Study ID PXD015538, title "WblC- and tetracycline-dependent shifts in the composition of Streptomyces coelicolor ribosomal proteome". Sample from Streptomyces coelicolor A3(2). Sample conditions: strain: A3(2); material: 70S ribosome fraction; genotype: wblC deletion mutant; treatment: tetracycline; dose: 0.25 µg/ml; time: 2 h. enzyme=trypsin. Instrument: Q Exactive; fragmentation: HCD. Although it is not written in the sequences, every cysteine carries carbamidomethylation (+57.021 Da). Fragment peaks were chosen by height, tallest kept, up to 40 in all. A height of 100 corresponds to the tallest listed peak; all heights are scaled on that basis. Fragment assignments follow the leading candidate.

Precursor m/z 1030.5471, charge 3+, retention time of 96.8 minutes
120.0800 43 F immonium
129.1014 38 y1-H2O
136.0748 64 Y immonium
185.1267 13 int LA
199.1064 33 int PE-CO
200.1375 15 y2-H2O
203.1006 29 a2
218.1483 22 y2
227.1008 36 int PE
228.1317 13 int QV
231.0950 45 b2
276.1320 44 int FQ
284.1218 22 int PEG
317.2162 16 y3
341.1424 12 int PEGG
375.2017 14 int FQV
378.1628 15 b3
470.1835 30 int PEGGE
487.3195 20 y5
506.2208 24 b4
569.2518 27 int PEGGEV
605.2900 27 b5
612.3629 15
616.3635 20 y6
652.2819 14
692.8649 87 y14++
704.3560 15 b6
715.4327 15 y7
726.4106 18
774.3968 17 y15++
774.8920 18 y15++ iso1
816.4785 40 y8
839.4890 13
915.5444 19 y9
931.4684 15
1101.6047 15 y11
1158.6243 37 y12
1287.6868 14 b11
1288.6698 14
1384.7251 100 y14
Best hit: TEFQVVNLDKLAALYPEGGEVTVEGLVAK
Probability: 99%
Other candidates: -
Formula: C140H225N33O45
Calculated monoisotopic mass: 3088.6332 Da
Bond coverage: 17 of 28
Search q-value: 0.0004
Species: Streptomyces coelicolor
Stretches of unproven order: T1-E2, N7-L11, A12-L14, P16-E17, G19-E20, G25-L26, A28-K29